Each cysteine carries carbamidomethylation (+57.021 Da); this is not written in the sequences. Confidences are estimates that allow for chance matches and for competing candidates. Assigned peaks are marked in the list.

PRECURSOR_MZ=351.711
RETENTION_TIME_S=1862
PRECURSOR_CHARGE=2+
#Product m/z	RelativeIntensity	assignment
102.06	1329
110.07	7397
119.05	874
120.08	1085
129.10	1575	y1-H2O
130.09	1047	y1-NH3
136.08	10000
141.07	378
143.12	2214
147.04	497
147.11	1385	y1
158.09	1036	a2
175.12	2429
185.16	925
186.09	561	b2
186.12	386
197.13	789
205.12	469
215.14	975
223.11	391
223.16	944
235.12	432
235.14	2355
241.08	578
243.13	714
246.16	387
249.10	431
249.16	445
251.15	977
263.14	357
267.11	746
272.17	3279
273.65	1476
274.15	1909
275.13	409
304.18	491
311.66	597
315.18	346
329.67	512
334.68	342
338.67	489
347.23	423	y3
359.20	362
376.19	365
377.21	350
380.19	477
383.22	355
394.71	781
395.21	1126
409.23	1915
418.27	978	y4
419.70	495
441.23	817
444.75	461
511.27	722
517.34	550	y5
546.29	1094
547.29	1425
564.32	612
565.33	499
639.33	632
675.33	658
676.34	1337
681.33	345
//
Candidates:
- NAVASLK, probability 90%
Modifications: none; Theoretical neutral mass: 701.4072 Da; Bond coverage: 4 of 6; Measured neutral mass: 701.407 Da; Residues whose order the peaks leave open: N1-A2, S5-L6

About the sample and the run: Protein digestion was performed with trypsin. Ions fragmented via HCD.